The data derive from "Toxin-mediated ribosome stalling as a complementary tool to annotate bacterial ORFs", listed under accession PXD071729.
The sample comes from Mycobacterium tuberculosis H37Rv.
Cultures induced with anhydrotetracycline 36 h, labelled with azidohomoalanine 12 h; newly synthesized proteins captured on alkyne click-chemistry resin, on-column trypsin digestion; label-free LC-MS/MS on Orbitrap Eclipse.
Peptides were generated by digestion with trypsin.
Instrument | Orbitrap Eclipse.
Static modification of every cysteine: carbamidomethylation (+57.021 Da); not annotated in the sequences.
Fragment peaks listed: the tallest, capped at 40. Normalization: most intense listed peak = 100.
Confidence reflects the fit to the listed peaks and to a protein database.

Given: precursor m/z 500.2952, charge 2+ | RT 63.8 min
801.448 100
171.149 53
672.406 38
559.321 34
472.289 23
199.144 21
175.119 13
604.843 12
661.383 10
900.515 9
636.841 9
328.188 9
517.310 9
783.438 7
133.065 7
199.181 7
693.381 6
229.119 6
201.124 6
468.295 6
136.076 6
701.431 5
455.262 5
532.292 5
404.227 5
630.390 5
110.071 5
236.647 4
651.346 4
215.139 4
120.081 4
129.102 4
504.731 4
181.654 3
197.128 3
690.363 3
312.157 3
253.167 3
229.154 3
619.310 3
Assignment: VVELSPSLR
Certainty: 99%
Could also be: n/a
Molecular formula: C44H78N12O14; Calculated monoisotopic mass: 998.5760 Da; Precursor mass error: -0.2 ppm; Share of listed intensity explained: 71%; Bonds covered: 6 of 8; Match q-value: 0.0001; Taxon: Mycobacterium tuberculosis
Interpreted peaks: 175.119 [y1] | 472.289 [y4] | 236.647 [y4++] | 559.321 [y5] | 672.406 [y6] | 801.448 [y7] | 900.515 [y8] | 199.144 [b2] | 328.188 [b3] | 455.262 [y4-NH3] | 783.438 [y7-H2O] | 171.149 [a2] | 201.124 [internal LS] | 229.119 [internal VE]